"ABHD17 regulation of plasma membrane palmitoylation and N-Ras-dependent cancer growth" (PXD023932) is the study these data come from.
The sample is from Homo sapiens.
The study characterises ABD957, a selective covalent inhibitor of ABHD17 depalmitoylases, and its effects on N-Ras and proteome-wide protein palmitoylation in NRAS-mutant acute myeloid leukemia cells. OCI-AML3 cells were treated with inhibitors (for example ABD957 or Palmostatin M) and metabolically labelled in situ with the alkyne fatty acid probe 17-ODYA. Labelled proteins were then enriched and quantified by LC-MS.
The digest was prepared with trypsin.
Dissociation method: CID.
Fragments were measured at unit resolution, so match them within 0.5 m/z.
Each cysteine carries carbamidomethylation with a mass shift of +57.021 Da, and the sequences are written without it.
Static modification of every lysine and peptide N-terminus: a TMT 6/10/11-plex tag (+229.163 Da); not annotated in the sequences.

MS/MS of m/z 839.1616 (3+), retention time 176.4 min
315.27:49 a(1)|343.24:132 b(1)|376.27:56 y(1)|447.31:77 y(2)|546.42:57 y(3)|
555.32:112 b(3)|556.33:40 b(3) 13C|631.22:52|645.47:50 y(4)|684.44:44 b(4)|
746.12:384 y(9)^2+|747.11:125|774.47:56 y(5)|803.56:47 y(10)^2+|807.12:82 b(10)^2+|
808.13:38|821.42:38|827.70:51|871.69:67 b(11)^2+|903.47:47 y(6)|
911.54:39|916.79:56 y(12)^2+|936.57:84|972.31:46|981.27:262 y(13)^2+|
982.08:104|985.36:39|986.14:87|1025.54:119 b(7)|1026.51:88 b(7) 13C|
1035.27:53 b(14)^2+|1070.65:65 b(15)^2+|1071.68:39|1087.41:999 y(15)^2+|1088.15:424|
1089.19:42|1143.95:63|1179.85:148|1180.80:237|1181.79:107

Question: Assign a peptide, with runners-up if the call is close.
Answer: IPDEIIDMVKEEVVAK 99%